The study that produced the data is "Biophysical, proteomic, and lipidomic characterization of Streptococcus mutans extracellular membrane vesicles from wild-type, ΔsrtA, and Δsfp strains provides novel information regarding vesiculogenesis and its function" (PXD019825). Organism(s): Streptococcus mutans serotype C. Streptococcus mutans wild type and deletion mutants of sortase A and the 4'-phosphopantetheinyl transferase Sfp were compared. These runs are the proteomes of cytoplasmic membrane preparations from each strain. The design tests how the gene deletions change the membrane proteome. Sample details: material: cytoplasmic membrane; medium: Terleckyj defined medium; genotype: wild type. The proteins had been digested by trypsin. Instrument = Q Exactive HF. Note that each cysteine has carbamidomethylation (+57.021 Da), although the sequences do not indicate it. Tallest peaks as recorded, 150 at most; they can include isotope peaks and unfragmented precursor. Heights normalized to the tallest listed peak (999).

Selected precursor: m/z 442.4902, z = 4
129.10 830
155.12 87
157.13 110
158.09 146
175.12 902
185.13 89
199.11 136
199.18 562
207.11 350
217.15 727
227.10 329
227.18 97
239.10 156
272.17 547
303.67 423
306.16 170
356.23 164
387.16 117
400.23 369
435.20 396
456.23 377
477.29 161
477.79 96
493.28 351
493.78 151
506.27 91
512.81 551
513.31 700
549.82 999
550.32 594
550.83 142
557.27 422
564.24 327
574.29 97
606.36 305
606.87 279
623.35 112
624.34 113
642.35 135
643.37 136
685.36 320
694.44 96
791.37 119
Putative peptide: RDDGIKPEITEIQPR
Reliability: 99%
Modifications: none; Elemental formula: C75H127N23O26; Precursor mass error: -0.3 ppm; Share of listed intensity explained: 30%; Protein: histidine kinase (IGS65_002630, A0AAX1K4U5); Location: 277-291; Species: Streptococcus mutans; Order not fixed by the main ion series: R1-D3, G4-I5, P7-E8, I9-E11
Peaks accounted for: 158.09 y1-NH3, 175.12 y1, 272.17 y2, 387.16 b3, 400.23 y3, 456.23 b8++, 513.31 y4, 557.27 b5, 624.34 y5-H2O, 685.36 b6